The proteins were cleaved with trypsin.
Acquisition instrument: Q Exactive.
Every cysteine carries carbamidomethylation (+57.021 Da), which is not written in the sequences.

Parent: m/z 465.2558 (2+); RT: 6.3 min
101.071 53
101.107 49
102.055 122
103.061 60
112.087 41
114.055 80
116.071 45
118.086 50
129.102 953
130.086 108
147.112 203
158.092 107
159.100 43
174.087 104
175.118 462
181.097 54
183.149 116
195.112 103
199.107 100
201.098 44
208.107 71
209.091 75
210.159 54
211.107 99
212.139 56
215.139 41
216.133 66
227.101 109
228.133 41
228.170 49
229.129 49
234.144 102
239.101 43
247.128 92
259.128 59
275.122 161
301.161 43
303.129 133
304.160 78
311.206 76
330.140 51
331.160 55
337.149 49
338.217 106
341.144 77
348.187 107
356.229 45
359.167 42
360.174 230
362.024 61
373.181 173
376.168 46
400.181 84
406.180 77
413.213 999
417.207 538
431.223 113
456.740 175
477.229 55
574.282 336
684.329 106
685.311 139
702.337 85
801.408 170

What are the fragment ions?
Imm-Q = 101.071, a(1)+ = 101.107, Imm-E = 102.055, y(1)-H2O+ = 129.102, y(1)-NH3+ = 130.086, y(1)+ = 147.112, b(2)-H2O+ = 210.159, y(2)-H2O+ = 216.133, b(2)+ = 228.170, y(2)+ = 234.144, y(3)-NH3+ = 331.160, b(3)-H2O+ = 338.217, PEN internal = 341.144, y(3)+ = 348.187, b(3)+ = 356.229, prec-NH3++ = 456.740, y(4)+ = 477.229, y(5)+ = 574.282, y(6)-H2O+ = 684.329, y(6)-NH3+ = 685.311, y(6)+ = 702.337, y(7)+ = 801.408

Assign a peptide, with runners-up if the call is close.
KVQPENSK - 99%

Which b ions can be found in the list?
b2 and b3.

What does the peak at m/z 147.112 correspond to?
m/z 147.112, ion y(1)+, the last residue (K), charge 1+.

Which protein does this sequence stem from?
Nuclear migration protein nudC (Bm4279, A0A1I9G7M2), residues 285 to 292; the same sequence is also encoded elsewhere (other genes: 1).